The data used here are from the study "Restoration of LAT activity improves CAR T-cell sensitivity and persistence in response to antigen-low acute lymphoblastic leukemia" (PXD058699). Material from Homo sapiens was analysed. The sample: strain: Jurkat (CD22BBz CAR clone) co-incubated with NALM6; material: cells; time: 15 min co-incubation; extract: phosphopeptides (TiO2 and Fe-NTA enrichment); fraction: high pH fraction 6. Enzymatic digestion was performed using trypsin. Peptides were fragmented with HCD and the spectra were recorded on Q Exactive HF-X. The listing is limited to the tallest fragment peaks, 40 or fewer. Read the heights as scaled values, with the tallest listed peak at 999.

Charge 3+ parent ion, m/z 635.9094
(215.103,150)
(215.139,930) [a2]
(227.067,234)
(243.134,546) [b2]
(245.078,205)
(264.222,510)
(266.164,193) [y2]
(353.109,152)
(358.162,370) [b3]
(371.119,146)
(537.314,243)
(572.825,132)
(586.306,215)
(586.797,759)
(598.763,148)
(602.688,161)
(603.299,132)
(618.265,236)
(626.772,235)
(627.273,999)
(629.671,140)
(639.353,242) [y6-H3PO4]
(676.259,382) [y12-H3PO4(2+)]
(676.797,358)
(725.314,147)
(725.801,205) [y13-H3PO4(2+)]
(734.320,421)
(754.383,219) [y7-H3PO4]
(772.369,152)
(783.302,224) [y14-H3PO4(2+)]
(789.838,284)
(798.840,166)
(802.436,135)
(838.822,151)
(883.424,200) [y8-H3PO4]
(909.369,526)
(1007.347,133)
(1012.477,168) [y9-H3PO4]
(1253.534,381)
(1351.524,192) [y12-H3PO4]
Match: IEDVGS(+79.97)DEEDDS(+79.97)GK(+4.03)DK(+4.03)
Probability correct: 0.99
Modified residues: phosphorylation on S6, phosphorylation on S12, a SILAC label on K14 and a SILAC label on K16
Theoretical neutral mass: 1904.7053 Da
Cleavages seen: 3 of 15
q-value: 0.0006
Residues the ladder does not order: I1-E2, V4-K14, D15-K16